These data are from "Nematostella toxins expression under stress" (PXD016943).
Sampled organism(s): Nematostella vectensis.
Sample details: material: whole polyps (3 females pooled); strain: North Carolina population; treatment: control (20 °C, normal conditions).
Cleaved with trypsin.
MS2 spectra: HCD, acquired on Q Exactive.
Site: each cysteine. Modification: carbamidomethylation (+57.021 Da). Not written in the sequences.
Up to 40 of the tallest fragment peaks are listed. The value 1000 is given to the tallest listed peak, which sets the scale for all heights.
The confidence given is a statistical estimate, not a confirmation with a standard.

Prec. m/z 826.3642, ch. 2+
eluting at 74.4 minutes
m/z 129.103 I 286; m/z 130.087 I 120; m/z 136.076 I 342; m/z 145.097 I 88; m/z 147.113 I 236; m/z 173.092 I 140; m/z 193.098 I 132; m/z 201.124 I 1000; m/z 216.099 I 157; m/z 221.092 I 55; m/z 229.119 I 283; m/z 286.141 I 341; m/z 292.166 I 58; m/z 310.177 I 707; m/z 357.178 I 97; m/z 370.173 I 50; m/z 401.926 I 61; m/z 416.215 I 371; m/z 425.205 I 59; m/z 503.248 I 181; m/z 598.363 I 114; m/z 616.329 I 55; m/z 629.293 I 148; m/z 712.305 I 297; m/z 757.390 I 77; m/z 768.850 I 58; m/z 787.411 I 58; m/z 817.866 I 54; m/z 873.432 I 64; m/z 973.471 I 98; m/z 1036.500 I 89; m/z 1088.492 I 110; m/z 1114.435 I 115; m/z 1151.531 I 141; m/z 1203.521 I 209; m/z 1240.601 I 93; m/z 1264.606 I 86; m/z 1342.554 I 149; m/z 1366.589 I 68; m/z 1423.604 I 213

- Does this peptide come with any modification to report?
  Modifications to report: none.

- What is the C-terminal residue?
  Lysine (K).

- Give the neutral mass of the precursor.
  Taking the proton mass 1.00728 off the m/z and then multiplying by 2 gives 1650.714 Da.

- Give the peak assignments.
  147.113,y1
310.177,y2
425.205,y3
629.293,y5
757.390,y6
973.471,y8
1088.492,y9
1203.521,y10
1366.589,y11
1423.604,y12
712.305,y12²⁺
768.850,y13²⁺
229.119,b2
286.141,b3
1342.554,b12
129.103,y1-H2O
130.087,y1-NH3
292.166,y2-H2O
201.124,a2
193.098,int(GY-CO)
221.092,int(GY)
136.076,immonium Y

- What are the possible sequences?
  - DIGYDDSEKGFDYK (0.99)

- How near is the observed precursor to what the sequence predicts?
  The mass error is +5.4 ppm, as the calculated m/z is 826.3597.

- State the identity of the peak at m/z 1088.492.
  Ion: y9. m/z: 1088.492. Corresponds to the last 9 residues (DSEKGFDYK), charge 1+.

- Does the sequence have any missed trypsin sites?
  1, on the C-terminal side of K9.